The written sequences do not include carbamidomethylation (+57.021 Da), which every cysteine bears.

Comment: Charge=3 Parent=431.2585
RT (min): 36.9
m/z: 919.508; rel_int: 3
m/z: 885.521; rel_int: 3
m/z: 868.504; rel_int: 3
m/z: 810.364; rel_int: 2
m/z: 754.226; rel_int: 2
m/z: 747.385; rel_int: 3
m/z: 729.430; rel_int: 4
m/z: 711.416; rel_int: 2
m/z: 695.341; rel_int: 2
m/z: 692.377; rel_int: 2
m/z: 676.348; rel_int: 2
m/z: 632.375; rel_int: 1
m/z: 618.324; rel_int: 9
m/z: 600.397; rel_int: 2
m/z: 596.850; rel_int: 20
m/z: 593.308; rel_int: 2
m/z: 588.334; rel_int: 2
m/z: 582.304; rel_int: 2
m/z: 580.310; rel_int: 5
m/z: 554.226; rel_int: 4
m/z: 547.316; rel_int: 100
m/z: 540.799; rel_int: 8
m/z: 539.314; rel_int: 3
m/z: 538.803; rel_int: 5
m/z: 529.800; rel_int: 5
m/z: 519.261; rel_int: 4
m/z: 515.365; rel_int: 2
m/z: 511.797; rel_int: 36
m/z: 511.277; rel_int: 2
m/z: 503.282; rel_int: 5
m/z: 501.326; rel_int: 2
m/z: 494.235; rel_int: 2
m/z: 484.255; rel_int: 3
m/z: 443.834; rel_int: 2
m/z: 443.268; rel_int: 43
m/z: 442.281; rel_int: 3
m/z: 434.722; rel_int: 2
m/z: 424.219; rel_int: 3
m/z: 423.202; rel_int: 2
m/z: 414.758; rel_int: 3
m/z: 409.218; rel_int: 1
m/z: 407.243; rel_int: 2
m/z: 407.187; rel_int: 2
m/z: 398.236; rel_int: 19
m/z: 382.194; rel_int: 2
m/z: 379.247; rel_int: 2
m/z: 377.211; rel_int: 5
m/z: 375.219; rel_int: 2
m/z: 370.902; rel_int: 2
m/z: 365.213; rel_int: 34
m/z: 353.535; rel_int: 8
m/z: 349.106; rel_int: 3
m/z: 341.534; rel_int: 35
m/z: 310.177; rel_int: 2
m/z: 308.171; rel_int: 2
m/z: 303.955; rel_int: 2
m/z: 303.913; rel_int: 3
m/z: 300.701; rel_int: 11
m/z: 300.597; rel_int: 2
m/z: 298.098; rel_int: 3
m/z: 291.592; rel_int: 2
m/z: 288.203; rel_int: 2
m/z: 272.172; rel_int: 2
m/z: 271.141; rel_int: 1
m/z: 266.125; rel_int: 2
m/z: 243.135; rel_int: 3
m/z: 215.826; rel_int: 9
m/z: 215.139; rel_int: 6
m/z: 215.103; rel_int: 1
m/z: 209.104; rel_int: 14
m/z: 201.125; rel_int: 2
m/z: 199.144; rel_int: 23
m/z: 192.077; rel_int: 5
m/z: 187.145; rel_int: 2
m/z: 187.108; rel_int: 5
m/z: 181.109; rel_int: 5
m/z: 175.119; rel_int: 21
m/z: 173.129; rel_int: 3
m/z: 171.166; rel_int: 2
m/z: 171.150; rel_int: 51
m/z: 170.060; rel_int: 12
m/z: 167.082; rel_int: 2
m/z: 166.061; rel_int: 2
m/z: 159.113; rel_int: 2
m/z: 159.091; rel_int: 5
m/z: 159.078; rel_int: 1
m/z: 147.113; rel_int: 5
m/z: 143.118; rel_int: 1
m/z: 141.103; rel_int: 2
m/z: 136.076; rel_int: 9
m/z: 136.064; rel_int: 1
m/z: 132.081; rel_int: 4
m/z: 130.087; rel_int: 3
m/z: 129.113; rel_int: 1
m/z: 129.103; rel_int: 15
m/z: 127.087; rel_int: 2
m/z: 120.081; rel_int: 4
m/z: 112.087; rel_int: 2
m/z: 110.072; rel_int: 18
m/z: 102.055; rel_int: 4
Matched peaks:
y1 +R 175.119
y4 +AVR 501.326
y5 +V 600.397
y5 2+ 300.701
y7 2+ +VE 414.758
y8 +G 885.521
y8 2+ 443.268
y9 2+ +H 511.797
y9 3+ 341.534
y10 2+ +A 547.316
y10 3+ 365.213
y11 2+ +V 596.850
y11 3+ 398.236
b2 +VV 199.144
b4 +AH 407.243
b7 +GVE 692.377
y8-NH3 868.504
y9-NH3 2+ 503.282
y10-NH3 2+ 538.803
y11-NH3 2+ 588.334
a2 171.150
a4 379.247
internal AH-CO 181.109
internal AH 209.104
internal AHG 266.125
internal VAH 308.171
internal HGVE 423.202
immonium E 102.055
immonium H 110.072
immonium R-NH3 112.087
immonium R 129.113
Peptide candidates: {"VVAHGVEVAVRR": "99%"}
Formula: C56H98N20O15
Error: +1.3 ppm
Cleavages seen: 8 of 11
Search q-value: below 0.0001
Protein's organism: Mus musculus
Order taken from the database: V6-E7, A9-R11

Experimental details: Organism of origin: Mus musculus. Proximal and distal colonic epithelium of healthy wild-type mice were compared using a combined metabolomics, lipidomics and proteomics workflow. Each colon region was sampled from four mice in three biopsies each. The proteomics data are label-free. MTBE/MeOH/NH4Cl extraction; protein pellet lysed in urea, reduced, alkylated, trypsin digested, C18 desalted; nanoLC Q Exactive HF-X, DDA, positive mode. The sample: genotype: wild type; health: healthy. Peptides were produced with trypsin as the protease. Note that the data were acquired on Q Exactive HF-X with HCD fragmentation.